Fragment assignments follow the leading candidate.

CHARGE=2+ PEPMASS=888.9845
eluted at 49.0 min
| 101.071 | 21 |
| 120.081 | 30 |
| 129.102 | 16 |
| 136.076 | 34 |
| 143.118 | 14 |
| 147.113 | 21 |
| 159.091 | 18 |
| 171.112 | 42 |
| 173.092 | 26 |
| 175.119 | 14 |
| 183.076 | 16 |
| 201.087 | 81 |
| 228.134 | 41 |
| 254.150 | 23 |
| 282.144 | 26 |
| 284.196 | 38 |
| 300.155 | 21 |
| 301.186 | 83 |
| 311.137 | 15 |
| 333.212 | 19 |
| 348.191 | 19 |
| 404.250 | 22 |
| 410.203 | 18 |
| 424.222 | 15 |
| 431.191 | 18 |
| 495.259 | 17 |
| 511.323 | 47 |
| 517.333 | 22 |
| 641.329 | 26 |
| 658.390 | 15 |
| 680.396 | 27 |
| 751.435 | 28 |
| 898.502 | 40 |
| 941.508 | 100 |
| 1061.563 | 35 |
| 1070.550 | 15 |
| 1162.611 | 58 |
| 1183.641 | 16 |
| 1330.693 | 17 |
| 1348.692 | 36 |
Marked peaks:
| m/z | ion |
|---|---|
| 147.113 | y1 |
| 301.186 | y3 |
| 511.323 | y5 |
| 658.390 | y6 |
| 941.508 | y9 |
| 1070.550 | y10 |
| 1183.641 | y11 |
| 1330.693 | y12 |
| 171.112 | b2 |
| 284.196 | b3 |
| 129.102 | y1-H2O |
| 143.118 | a2 |
| 348.191 | internal ALY |
| 424.222 | internal LYF |
| 431.191 | internal PGEF |
| 495.259 | internal ALYF |
| 641.329 | internal PGEFPL |
| 120.081 | immonium F |
| 136.076 | immonium Y |
Top hit: VALYFLEPGEFPLPGK - 0.99
Modifications: none
Chemical formula: C88H129N17O22
Error: +2.6 ppm
Share of listed intensity explained: 49%
Bond coverage: 10 of 15

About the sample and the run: Conditions of this sample: organism: Homo sapiens; material: ancient dental calculus; protein fraction: insoluble (GuHCl). Proteolysis: trypsin.